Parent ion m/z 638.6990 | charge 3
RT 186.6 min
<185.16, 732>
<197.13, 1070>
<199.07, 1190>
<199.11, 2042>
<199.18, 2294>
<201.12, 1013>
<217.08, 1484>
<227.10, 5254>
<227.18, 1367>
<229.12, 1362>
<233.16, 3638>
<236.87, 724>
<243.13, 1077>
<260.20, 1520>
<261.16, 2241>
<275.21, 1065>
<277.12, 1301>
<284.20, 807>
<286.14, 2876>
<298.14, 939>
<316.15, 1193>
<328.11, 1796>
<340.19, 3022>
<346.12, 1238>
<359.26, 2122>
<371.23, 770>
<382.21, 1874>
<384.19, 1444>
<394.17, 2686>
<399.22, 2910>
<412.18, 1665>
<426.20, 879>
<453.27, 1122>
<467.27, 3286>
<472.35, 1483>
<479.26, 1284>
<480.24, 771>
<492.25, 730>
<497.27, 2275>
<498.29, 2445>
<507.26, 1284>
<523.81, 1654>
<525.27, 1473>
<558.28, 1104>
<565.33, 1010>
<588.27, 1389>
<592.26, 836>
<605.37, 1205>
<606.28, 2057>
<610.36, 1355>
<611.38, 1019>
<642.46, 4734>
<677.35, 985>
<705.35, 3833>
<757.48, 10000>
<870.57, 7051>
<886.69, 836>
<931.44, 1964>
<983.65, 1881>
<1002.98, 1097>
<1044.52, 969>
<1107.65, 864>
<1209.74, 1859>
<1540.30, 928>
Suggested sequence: LFESEVPEILDGLIVIK
Est. probability: 0.99
Modifications: none
Calculated monoisotopic mass: 1913.0761 Da
Precursor mass error: -0.5 ppm
Share of listed intensity explained: 54%
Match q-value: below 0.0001
From protein: Transcription termination/antitermination protein NusA (nusA, Q8KFT2)
Protein positions: 252-268
Protein's organism: Chlorobaculum tepidum
Ion assignments:
y2	260.20
y3	359.26
y4	472.35
y6	642.46
y7	757.48
y8	870.57
y9	983.65
y11	1209.74
y11²⁺	605.37
b2	261.16
b5	606.28
b6	705.35
b8	931.44
b9	1044.52
b5-H2O	588.27
a2	233.16
a6	677.35
GLI internal	284.20
LDG internal	286.14
SEV-H2O internal	298.14
SEV internal	316.15
ESE-H2O internal	328.11
PEI internal	340.19
ESE internal	346.12
ILDG internal	399.22
PEIL internal	453.27

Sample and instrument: In terms of species, the sample is from Chlorobaculum tepidum TLS. Sample conditions: material: whole cell lysate; time: 20 hours post incubation. Digest: trypsin. Spectra were acquired by HCD fragmentation.